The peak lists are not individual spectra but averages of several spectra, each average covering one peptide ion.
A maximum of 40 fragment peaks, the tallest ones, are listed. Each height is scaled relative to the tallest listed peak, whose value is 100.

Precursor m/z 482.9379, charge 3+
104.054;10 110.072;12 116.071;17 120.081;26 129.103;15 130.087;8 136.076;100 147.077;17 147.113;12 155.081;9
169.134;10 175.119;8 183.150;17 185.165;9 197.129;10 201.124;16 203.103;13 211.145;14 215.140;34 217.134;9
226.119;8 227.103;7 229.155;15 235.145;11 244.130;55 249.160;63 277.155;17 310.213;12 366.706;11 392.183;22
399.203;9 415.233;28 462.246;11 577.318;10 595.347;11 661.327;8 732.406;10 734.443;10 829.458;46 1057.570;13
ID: IYLDLPHLFSTK [99%]
Bonds covered: 6 of 11
Stretches of unproven order: I1-Y2, D4-L5, L8-T11
Labelled peaks:
110.072 → imm. H
116.071 → y2-NH3++
120.081 → imm. F
129.103 → y1-H2O
130.087 → y1-NH3
136.076 → imm. Y
147.113 → y1
183.150 → int. LP-CO
211.145 → int. LP
249.160 → a2
277.155 → b2
366.706 → y6++
392.183 → int. YLD
415.233 → y7++
595.347 → y5
732.406 → y6
829.458 → y7
1057.570 → y9

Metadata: Taxon: Escherichia coli. Fragmentation was carried out by HCD.